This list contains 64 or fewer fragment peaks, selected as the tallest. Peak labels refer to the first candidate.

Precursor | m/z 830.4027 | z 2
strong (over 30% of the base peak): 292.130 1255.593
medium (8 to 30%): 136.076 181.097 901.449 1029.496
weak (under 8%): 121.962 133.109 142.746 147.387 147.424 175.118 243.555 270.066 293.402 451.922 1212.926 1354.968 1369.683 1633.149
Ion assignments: imm Y (136.076) | y1 (175.118) | b2 (292.130) | y8 (901.449) | y10 (1029.496) | y12 (1255.593)
Potential peptides:
  YQLPEGAAPENVESR (90%)
Modifications: none; Elemental formula: C71H110N20O26; Error: +0.5 ppm; Explained intensity: 73%; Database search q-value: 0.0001; Protein: Protein lethal(2)essential for life-like (LOC113498138, A0A7E5VZU2); Location: 118-132; Measured neutral mass: 1658.791 Da

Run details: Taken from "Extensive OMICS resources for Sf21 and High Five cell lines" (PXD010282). Species in the dataset: Spodoptera frugiperda and Trichoplusia ni. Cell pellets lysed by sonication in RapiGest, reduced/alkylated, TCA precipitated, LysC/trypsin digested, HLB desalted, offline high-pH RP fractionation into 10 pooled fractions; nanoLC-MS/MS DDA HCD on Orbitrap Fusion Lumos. Sample details: strain: High Five; material: cells; extract: tryptic peptides, high pH reversed-phase prefractionated; method: MaxQuant Andromeda peak list, HCD FTMS. Peptides were produced with trypsin as the protease. The software merged each recognised isotope cluster into one peak at charge 1.